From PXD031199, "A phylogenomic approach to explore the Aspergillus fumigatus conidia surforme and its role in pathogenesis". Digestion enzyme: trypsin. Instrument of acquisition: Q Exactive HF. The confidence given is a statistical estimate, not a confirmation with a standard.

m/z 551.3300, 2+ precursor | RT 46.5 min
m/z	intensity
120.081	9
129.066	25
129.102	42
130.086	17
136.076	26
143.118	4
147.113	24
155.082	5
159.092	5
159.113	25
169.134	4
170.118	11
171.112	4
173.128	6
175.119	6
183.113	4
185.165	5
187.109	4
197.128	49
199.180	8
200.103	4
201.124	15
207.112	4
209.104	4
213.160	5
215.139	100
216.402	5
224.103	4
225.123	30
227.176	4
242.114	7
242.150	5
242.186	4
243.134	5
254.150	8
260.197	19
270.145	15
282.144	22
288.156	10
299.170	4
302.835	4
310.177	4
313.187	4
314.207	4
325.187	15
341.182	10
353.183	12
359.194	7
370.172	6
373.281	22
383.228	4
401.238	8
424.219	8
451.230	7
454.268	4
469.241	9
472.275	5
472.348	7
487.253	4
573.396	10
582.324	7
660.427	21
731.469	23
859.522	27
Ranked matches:
  EIGAASTVLLK | very high
Calculated mass: 1100.6441 Da | Share of listed intensity explained: 67% | Cleavages seen: 8 of 10 | Residues the ladder does not order: E1-I2, G3-A4
Assigned peaks: {"215.139": "a2+", "129.102": "y1-H2O+", "225.123": "b2-H2O+", "859.522": "y9+", "129.066": "internal-GA", "147.113": "y1+", "731.469": "y7+", "373.281": "y3+", "282.144": "b3-H2O+", "660.427": "y6+", "260.197": "y2+", "130.086": "y1-NH3+", "201.124": "internal-TV", "270.145": "internal-STV-H2O", "353.183": "b4-H2O+", "573.396": "y5+", "288.156": "internal-STV", "401.238": "internal-STVL", "199.180": "internal-LL-CO", "424.219": "b5-H2O+", "472.348": "y4+", "359.194": "internal-ASTV", "173.128": "internal-TV-CO", "243.134": "b2+", "213.160": "internal-VL", "242.150": "internal-IGA", "185.165": "internal-VL-CO", "171.112": "internal-IG", "227.176": "internal-LL", "143.118": "internal-IG-CO", "313.187": "internal-IGAA", "200.103": "internal-GAA", "242.186": "y2-H2O+", "183.113": "internal-TV-H2O", "314.207": "internal-TVL"}